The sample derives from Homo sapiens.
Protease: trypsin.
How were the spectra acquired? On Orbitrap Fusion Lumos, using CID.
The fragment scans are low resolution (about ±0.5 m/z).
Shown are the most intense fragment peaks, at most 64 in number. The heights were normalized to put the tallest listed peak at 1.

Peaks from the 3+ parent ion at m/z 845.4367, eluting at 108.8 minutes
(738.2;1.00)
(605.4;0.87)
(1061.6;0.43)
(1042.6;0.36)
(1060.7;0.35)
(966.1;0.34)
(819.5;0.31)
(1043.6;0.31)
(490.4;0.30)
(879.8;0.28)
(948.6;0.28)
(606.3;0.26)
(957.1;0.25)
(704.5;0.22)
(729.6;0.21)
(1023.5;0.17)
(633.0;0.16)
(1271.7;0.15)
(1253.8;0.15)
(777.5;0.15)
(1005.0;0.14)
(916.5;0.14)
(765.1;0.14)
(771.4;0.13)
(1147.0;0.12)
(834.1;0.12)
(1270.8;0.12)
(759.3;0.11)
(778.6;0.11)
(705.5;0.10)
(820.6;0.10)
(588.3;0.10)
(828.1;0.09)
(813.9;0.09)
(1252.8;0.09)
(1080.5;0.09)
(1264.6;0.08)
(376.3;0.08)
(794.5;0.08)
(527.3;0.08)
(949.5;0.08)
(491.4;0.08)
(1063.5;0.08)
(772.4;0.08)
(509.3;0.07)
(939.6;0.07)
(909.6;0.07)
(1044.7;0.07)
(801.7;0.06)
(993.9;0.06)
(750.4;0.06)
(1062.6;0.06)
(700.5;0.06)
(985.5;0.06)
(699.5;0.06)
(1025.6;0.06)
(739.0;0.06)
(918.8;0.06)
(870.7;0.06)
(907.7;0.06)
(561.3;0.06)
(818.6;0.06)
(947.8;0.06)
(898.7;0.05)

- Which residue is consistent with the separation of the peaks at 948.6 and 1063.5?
  Gap 114.9: aspartate (D), residue mass 115.0.

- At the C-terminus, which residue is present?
  Residue: lysine (K).

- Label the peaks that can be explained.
  y1	376.3
y2	490.4
y3	605.4
y4	704.5
y5	819.5
y6	948.6
y7	1063.5
y9	1264.6
y11++	738.2
y14++	879.8
y16++	1005.0
y19++	1147.0
y19+++	765.1
b5	527.3
b7	777.5
b10	1060.7
b12	1270.8
b20++	1080.5
y3-NH3	588.3
b5-H2O	509.3
b10-H2O	1042.6
b12-H2O	1252.8
b12-NH3	1253.8
y2 isotope	491.4
y3 isotope	606.3
y4 isotope	705.5
y5 isotope	820.6
y6 isotope	949.5

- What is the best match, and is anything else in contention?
  EIGNLLHPSVPISNDEDVDNK[TMT6plex]
Probability correct: 0.99